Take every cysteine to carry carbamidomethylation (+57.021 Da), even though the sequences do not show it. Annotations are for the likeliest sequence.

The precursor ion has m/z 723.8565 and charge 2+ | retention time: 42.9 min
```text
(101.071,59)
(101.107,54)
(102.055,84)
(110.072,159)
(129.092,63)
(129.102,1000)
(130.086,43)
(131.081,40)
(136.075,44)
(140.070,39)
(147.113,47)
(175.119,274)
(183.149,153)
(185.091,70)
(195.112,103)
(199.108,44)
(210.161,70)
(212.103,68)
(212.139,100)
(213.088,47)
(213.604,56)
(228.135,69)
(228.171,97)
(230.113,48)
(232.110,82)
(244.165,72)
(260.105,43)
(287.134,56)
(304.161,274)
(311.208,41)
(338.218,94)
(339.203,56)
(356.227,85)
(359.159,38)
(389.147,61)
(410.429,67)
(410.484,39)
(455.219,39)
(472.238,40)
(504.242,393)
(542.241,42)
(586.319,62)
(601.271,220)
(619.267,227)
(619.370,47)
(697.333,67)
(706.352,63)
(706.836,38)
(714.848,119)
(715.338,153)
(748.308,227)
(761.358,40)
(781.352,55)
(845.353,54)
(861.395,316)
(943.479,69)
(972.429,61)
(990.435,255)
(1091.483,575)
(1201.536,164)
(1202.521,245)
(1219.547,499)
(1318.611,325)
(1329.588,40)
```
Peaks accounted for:
ion	m/z
immonium Q	101.071
a1	101.107
immonium E	102.055
y1	175.119
b2-18	210.161
int(QT-18)	212.103
int(VQ)	228.135
b2	228.171
int(QT)	230.113
y2-17	287.134
y2	304.161
b3-18	338.218
b3-17	339.203
b3	356.227
int(QTE)	359.159
b8^2+	472.238
y4	504.242
b5	586.319
y10-18^2+	601.271
y5	619.267
p-18^2+	714.848
p-17^2+	715.338
y6	748.308
y7	861.395
b8	943.479
y8-18	972.429
y8	990.435
y9	1091.483
y10-18	1201.536
y10-17	1202.521
y10	1219.547
y11	1318.611
Assignment: KVQTELEDAEER (prob. 0.99)
Modifications: none; Molecular formula: C59H99N17O25; Calculated mass: 1445.6998 Da; Error: -0.9 ppm; Intensity explained: 65%; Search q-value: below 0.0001

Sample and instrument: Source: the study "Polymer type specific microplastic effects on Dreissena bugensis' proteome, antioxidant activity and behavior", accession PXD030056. In terms of species, the sample is from Dreissena rostriformis bugensis. Experimental condition: material: digestive gland. Cleaved with trypsin. Instrument for these spectra: Q Exactive HF-X.